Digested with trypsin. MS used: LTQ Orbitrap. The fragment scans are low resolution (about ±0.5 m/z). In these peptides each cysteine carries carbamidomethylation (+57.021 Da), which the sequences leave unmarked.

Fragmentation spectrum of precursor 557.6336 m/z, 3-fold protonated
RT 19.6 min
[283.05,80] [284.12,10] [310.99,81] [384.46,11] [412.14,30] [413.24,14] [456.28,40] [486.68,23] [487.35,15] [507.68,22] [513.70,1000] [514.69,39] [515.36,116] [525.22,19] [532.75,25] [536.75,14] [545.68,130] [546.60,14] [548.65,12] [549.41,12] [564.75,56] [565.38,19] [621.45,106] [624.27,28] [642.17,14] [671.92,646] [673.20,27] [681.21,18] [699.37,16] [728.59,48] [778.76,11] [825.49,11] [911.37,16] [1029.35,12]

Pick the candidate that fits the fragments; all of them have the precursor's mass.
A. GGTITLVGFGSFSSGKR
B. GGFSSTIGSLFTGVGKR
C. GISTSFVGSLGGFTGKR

Select A (GGTITLVGFGSFSSGKR). Matched fragment ions of the b and y series: 14 for A, 2 for B and 0 for C.

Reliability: 0.99
Annotated peaks: 1029.35 y10, 515.36 y10++, 564.75 y11++, 621.45 y12++, 671.92 y13++, 728.59 y14++, 513.70 y15-H2O+++, 310.99 b4-H2O, 412.14 b5-H2O, 624.27 b7-H2O